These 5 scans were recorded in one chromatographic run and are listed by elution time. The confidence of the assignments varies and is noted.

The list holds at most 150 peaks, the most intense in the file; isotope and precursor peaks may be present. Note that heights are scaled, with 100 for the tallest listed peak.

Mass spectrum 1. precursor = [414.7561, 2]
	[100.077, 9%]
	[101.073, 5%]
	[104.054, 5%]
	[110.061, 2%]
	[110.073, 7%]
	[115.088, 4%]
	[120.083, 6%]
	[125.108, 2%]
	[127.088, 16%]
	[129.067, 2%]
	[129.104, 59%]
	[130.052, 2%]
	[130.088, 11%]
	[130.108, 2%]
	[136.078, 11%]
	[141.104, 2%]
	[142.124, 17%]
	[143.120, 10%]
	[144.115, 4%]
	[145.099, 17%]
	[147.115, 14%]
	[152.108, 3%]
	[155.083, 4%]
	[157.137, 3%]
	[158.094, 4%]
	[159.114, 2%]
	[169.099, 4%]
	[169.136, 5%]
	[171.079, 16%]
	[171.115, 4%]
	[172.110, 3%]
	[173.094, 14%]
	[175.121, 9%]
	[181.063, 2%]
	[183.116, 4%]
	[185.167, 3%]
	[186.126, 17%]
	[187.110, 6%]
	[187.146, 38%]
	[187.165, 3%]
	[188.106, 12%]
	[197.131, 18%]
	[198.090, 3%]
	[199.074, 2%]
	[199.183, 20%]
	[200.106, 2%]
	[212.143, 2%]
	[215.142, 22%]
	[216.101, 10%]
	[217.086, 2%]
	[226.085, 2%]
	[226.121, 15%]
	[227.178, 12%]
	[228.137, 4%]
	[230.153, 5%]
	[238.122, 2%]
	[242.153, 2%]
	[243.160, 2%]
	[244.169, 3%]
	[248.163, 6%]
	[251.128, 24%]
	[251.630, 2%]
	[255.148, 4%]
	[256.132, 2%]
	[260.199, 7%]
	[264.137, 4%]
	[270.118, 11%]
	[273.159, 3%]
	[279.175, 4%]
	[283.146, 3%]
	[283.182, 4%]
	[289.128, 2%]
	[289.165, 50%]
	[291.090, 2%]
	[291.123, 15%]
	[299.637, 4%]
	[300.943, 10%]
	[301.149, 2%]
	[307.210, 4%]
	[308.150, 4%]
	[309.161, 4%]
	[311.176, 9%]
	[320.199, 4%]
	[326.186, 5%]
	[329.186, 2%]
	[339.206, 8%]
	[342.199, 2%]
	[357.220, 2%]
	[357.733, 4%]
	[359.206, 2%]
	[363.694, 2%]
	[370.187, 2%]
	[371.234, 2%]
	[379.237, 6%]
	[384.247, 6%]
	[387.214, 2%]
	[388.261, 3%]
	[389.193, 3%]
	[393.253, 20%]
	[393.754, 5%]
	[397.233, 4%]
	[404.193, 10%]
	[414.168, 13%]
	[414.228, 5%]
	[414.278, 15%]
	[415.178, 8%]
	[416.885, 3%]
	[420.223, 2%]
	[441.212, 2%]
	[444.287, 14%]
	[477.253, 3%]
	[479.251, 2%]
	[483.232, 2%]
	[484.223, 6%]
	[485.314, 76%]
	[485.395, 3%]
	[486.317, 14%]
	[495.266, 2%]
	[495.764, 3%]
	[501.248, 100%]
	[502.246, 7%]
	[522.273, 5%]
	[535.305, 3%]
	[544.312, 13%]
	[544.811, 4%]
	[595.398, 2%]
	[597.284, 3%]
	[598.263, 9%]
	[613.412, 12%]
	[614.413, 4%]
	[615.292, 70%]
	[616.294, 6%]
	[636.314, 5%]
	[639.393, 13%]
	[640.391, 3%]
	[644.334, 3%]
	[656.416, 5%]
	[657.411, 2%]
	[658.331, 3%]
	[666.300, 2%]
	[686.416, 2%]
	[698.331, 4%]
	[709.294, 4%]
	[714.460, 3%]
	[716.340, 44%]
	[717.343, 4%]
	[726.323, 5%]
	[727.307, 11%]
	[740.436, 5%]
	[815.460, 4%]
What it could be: unassigned

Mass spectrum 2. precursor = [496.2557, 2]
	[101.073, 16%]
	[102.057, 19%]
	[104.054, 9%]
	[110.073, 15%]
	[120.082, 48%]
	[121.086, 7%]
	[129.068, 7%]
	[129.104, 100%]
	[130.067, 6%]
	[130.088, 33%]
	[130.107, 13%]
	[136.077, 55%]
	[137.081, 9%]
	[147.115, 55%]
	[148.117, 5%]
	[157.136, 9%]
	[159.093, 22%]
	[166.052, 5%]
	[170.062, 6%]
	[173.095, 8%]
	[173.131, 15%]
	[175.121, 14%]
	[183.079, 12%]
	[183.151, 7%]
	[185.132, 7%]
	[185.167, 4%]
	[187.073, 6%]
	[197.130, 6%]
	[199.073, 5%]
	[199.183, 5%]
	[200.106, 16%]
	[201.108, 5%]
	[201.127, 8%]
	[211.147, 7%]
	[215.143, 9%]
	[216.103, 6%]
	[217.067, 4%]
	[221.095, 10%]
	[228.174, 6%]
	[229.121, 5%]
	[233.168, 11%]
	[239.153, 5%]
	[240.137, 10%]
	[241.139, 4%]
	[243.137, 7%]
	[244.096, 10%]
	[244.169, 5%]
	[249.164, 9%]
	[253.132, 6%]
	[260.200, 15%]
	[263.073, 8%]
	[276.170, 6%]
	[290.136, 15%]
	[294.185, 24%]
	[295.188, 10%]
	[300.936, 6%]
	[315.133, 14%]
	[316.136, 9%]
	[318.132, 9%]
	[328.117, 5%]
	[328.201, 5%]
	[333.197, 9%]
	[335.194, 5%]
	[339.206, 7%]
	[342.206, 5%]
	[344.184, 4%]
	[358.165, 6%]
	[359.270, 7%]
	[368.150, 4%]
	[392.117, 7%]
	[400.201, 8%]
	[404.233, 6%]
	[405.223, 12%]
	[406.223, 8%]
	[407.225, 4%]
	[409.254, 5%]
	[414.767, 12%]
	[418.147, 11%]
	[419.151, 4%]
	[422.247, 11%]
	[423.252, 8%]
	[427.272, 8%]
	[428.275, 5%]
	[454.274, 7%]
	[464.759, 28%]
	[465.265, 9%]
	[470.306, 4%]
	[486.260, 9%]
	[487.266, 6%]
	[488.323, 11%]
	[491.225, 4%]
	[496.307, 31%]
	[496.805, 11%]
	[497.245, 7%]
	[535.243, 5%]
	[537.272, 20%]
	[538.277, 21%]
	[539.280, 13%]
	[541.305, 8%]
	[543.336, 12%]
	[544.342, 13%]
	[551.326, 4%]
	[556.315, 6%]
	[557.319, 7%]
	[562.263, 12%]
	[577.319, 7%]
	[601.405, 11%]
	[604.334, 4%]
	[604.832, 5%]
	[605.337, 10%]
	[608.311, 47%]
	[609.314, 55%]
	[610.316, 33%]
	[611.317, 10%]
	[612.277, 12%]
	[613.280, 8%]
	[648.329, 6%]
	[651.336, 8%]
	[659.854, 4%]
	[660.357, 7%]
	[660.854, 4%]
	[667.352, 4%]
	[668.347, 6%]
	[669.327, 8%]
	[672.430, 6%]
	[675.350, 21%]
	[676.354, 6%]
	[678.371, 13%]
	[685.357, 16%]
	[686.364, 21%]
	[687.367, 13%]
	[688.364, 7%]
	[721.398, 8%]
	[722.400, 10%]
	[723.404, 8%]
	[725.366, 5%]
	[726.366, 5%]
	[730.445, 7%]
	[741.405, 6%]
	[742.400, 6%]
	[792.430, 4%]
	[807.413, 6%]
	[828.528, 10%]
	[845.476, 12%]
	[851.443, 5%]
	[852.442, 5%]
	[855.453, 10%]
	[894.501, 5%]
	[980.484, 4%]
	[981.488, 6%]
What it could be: unidentified

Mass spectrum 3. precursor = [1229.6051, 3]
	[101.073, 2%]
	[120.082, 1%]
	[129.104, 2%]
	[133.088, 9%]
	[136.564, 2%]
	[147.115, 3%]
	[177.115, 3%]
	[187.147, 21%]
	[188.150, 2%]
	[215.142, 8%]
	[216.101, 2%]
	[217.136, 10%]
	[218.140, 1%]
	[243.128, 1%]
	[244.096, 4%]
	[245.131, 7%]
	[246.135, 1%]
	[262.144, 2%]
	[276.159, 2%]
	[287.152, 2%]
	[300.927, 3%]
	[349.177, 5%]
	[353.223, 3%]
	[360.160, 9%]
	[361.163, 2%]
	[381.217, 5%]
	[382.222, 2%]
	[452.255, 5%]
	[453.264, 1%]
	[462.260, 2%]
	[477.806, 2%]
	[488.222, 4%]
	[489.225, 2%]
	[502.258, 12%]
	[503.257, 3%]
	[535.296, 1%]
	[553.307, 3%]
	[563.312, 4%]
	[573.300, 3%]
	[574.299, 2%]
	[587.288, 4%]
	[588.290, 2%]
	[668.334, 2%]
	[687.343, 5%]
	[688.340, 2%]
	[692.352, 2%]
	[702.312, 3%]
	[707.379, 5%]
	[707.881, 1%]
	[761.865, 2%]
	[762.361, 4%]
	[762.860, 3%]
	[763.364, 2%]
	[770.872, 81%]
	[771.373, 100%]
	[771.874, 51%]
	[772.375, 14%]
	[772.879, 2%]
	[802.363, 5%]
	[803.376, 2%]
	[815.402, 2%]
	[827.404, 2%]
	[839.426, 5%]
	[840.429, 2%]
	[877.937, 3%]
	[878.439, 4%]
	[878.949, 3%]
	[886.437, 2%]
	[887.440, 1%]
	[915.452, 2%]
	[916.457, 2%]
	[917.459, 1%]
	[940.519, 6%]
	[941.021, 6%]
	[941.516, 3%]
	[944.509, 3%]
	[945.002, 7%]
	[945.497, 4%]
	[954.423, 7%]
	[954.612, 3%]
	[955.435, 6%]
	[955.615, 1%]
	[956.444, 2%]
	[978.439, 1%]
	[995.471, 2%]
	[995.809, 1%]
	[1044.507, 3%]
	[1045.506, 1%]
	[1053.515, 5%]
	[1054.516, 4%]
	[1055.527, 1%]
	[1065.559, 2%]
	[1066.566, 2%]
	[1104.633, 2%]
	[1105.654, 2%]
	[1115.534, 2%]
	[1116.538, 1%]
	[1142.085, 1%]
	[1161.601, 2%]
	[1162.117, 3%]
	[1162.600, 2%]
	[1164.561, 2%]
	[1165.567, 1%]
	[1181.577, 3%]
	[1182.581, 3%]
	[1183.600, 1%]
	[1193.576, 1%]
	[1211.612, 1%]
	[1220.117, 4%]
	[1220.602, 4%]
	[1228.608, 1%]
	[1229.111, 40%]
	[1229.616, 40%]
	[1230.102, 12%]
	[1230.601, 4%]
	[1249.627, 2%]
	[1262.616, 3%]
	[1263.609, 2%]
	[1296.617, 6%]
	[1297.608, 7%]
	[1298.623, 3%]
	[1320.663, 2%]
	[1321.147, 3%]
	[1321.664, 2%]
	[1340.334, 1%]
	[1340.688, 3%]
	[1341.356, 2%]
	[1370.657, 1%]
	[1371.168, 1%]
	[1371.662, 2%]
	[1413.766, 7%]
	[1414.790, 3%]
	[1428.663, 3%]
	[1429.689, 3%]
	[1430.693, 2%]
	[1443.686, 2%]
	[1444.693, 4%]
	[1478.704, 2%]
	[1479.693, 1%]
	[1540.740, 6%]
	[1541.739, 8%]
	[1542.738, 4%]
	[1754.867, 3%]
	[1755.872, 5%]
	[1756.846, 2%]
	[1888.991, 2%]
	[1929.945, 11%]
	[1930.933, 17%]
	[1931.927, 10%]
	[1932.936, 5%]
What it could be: unknown

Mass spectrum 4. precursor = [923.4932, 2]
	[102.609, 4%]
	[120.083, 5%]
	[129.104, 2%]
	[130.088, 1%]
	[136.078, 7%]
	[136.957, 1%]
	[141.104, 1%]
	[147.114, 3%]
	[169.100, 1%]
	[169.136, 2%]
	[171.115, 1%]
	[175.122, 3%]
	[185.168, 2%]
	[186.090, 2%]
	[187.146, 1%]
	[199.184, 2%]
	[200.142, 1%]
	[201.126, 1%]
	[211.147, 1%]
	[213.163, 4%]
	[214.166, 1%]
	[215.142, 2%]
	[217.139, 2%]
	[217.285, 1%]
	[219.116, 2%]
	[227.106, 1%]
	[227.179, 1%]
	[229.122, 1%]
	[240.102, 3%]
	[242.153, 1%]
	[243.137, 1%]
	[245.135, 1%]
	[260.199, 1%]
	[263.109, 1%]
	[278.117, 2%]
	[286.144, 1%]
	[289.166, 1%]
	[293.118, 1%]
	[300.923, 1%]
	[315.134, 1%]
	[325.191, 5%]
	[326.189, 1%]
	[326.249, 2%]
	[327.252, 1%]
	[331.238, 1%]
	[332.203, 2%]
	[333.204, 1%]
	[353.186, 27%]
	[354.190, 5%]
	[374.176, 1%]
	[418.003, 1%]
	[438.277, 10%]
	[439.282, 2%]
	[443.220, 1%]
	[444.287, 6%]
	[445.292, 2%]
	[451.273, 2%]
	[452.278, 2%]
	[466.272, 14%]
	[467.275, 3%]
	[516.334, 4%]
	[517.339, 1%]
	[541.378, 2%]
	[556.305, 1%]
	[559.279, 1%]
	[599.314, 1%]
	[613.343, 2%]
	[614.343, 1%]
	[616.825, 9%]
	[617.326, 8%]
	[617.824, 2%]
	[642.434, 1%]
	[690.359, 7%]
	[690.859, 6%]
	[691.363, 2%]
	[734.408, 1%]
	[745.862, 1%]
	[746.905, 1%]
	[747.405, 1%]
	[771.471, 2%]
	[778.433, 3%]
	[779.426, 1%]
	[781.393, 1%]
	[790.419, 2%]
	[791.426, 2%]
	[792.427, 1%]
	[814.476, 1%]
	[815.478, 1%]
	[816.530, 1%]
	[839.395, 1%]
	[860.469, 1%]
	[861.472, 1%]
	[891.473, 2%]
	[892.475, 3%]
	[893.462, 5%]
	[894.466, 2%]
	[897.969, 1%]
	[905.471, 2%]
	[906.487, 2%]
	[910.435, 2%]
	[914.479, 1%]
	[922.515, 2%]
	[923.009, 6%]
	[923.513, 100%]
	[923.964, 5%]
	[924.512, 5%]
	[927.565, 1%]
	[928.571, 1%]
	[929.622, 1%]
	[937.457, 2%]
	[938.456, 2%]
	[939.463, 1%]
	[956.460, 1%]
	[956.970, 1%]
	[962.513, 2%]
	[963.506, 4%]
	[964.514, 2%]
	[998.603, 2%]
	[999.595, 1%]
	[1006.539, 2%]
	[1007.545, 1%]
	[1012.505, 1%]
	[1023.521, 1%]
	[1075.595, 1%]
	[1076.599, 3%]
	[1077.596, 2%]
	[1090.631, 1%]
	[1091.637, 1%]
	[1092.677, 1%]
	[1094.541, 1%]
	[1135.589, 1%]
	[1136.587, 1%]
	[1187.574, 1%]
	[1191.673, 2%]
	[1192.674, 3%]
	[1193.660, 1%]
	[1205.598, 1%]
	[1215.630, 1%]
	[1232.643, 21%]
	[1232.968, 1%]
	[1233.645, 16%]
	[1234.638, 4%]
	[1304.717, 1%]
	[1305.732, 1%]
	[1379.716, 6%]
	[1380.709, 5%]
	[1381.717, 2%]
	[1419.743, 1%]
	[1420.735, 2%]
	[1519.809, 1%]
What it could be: none found

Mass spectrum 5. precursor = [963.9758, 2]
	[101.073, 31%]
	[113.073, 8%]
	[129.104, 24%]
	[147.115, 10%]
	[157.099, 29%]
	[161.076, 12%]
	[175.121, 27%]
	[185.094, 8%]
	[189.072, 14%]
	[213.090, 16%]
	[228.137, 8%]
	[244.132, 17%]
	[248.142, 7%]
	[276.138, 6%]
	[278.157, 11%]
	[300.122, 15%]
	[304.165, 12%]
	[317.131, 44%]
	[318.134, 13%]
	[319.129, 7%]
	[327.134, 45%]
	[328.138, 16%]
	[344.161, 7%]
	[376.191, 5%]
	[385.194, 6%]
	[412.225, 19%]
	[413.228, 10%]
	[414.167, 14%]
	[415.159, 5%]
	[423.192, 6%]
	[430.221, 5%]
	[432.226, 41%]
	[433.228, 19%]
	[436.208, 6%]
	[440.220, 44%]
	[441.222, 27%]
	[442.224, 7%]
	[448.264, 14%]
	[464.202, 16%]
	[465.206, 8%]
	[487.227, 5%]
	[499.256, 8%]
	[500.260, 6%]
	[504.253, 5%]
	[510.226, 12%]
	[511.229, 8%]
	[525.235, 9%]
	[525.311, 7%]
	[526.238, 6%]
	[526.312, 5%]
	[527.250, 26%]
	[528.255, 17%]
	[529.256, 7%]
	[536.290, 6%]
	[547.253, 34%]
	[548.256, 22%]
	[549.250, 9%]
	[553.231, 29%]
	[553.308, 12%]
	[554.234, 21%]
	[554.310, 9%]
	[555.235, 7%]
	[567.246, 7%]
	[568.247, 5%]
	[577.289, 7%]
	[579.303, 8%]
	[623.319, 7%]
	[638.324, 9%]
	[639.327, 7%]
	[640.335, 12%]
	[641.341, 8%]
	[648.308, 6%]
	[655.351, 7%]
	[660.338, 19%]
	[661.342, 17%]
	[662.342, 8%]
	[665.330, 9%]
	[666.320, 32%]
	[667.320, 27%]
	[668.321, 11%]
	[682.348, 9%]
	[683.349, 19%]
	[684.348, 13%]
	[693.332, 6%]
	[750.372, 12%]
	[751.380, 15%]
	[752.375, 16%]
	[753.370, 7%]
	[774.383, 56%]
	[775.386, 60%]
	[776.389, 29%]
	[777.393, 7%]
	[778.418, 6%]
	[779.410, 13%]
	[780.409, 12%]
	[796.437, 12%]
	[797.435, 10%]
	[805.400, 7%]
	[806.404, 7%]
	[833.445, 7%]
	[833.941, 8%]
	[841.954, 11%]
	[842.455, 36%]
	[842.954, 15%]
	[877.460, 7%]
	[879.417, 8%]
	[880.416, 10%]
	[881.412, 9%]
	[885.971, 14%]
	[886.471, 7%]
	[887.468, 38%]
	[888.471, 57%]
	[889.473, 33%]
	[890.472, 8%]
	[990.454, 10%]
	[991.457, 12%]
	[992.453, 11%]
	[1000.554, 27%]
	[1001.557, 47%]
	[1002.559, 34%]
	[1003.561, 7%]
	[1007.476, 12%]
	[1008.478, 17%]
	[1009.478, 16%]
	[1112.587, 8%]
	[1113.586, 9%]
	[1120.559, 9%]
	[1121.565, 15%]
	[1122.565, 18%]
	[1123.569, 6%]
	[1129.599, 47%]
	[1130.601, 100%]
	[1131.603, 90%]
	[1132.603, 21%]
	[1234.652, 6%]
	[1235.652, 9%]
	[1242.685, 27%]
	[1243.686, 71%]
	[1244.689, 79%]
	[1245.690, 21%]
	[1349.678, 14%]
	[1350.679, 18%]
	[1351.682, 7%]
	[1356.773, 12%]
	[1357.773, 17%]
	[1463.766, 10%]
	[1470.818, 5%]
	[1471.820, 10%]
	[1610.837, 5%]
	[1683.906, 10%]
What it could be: no confident match

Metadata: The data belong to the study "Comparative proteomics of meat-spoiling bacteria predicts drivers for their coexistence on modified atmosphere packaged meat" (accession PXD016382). Recorded for this sample: material: bacterial cells; medium: meat simulation medium; time: exponential growth phase. Peptides were produced with trypsin as the protease. Recorded with HCD fragmentation (instrument: Q Exactive HF-X).